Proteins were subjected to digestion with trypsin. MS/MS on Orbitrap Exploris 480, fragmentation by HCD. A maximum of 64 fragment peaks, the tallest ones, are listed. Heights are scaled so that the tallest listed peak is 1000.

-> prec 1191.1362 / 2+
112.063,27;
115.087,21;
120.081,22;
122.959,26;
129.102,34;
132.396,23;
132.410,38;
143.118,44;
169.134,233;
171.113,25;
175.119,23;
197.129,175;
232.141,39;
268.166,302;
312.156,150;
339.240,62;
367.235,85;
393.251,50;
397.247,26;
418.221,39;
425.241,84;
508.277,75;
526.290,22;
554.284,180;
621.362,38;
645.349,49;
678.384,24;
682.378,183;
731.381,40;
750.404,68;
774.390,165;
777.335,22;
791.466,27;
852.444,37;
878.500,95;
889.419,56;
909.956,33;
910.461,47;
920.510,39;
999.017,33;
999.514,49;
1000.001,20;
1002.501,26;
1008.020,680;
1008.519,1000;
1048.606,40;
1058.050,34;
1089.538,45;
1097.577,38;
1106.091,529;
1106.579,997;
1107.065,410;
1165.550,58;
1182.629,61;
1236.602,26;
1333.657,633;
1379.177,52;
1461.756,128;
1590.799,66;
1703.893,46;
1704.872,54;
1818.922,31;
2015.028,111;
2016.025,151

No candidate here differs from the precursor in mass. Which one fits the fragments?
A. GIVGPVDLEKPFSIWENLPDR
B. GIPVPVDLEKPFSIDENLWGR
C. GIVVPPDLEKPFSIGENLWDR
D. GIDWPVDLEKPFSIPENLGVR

B (GIPVPVDLEKPFSIDENLWGR).

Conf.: 99%
Fragment ions: y1 +R 175.119, y2 +G 232.141, y3 +W 418.221, y5 +NL 645.349, y6 +E 774.390, y7 +D 889.419, y8 +I 1002.501, y9 +S 1089.538, y10 +F 1236.602, y11 +P 1333.657, y12 +K 1461.756, y12^2+ 731.381, y13 +E 1590.799, y14 +L 1703.893, y14^2+ 852.444, y15 +D 1818.922, y15^2+ 909.956, y17 +PV 2015.028, y17^2+ 1008.020, b2 +GI 171.113, b3 +P 268.166, b4 +V 367.235, b7 +PVD 678.384, b8 +L 791.466, b9 +E 920.510, b10 +K 1048.606, y17-H2O^2+ 999.017, y17-NH3^2+ 999.514, a2 143.118, a4 339.240, prec-NH3^2+ 1182.629, internal PV-CO 169.134, internal PV 197.129, internal PVD 312.156, internal PVPV 393.251, internal PVDL 425.241, internal PVPVD 508.277, internal PVDLE 554.284, internal PVPVDL 621.362, internal PVDLEK 682.378, imm(F) 120.081, y15^2+ isotope 910.461, y17^2+ isotope 1008.519, y17 isotope 2016.025